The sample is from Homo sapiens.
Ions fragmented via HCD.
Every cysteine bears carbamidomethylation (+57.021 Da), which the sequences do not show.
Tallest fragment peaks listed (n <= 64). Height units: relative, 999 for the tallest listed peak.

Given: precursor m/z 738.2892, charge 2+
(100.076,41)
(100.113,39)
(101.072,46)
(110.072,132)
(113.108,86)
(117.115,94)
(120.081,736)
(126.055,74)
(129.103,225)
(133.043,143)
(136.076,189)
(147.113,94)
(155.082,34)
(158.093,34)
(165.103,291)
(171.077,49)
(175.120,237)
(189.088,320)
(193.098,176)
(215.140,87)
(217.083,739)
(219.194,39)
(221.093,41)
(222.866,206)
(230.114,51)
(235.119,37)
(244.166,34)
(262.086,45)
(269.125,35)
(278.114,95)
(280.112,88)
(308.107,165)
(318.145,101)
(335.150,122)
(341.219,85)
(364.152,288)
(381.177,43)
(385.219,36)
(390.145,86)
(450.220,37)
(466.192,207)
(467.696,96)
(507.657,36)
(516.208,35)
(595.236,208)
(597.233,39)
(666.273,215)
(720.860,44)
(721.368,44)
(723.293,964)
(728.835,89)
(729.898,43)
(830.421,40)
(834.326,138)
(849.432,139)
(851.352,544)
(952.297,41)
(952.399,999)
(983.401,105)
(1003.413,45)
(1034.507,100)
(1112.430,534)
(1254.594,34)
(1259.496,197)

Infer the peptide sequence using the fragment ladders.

Precursor at m/z 738.2892 and 2+, hence neutral mass 1474.564 Da.

y series, reading in from the C-terminus, initial value water plus a proton (19.018):
y1 175.120: +156.102 = R
y2 335.150: +160.030 = C(+57.02)
y3 466.192: +131.042 = M
y4 595.236: +129.044 = E
y5 666.273: +71.037 = A
y6 723.293: +57.020 = G
y7 851.352: +128.059 = Q
y8 952.399: +101.047 = T
y9 1112.430: +160.031 = C(+57.02)
y10 1259.496: +147.066 = F
From: last y ion; to: whole peptide (MH+); difference: 216.08 = a gap that fits D + T, or E + S (order open)

b ladder, read from the N-terminal end, beginning with a proton (1.007):
b2 217.083: +216.076 = a gap that fits D + T, or E + S (order open)
b3 364.152: +147.069 = F

Result: <216.076>FCTQGAEMCR, incomplete where a mass is shown.

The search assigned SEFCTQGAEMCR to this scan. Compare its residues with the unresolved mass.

SE weighs 216.075, for the gap of 216.076.
Total: 1474.564 Da calculated, 1474.564 Da from the precursor.

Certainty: almost certain
Matched peaks:
immonium Q: 101.072
immonium F: 120.081
immonium C(cam): 133.043
y1-NH3: 158.093
y1: 175.120
a2: 189.088
b2: 217.083
TQ internal: 230.114
CT internal: 262.086
FC-CO internal: 280.112
FC internal: 308.107
y2: 335.150
b3: 364.152
CTQ internal: 390.145
y3: 466.192
y8-H2O++: 467.696
y4: 595.236
y5: 666.273
y6: 723.293
y7-NH3: 834.326
y7: 851.352
y8: 952.399
y9: 1112.430
y10: 1259.496